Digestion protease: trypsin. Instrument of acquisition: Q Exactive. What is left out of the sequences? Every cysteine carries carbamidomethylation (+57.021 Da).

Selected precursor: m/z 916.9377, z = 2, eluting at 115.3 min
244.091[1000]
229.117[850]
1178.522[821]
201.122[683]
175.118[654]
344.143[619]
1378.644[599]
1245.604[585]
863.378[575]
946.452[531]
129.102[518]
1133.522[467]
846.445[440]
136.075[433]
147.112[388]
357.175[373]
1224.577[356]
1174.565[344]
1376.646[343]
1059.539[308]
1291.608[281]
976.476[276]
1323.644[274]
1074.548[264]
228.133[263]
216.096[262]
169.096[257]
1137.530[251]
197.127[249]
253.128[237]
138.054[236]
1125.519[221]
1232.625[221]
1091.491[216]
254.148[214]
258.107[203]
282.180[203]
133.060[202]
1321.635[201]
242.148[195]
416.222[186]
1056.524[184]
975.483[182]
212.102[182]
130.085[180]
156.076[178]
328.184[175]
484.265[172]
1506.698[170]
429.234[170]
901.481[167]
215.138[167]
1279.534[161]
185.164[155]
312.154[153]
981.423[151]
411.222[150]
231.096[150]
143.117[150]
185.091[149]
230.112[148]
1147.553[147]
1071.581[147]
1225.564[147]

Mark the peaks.
175.118 -> y1, 946.452 -> y8, 1059.539 -> y9, 1174.565 -> y10, 1245.604 -> y11, 1376.646 -> y12, 229.117 -> b2, 344.143 -> b3, 201.122 -> a2

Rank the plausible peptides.
IDDLMADITEQQDVAR
Confidence: high, 99%
Alternative assignments: none found